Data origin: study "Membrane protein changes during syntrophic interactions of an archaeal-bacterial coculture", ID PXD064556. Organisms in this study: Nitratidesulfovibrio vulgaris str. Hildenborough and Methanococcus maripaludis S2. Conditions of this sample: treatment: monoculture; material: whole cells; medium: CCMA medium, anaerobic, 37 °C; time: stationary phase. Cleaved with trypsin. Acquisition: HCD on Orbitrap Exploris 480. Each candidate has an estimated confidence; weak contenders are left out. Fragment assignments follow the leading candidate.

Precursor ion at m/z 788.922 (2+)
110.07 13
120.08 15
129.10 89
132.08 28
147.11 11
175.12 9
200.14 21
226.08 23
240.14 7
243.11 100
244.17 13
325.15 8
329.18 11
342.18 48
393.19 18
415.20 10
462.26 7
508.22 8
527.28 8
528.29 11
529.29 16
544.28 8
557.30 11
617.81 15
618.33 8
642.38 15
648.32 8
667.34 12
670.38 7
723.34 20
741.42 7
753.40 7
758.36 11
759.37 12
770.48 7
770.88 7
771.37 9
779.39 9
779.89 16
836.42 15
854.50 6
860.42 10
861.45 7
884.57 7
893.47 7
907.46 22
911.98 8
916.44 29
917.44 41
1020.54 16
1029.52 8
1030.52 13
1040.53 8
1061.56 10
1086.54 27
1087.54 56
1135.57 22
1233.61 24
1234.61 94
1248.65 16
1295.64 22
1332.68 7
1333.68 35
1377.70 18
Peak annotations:
* 147.11 = y_1+
* 723.34 = y_6+
* 836.42 = y_7+
* 907.46 = y_8+
* 1020.54 = y_9+
* 1135.57 = y_10+
* 1248.65 = y_11+
* 1377.70 = y_12+
* 753.40 = y_13++
* 200.14 = b_2+
* 329.18 = b_3+
* 557.30 = b_5+
* 670.38 = b_6+
* 741.42 = b_7+
* 854.50 = b_8+
* 129.10 = y_1-H2O+
What it could be:
1) AKELDLALSMTQEK (secure)
Mods: none
Share of listed intensity explained: 25%
Backbone bonds with an ion: 9 of 13
Stretches of unproven order: S9-E13
Looks chimeric with: NQVFGLGTHLDSMR, 2+, precursor 787.89. Ions: y_1+ 175.12, b_2+ 243.11, b_3+ 342.18, y_3+ 393.19, y_4+ 508.22, y_6+ 758.36, y_8+ 916.44, y_9+ 1029.52, y_10+ 1086.54, y_11+ 1233.61, y_12+ 1332.68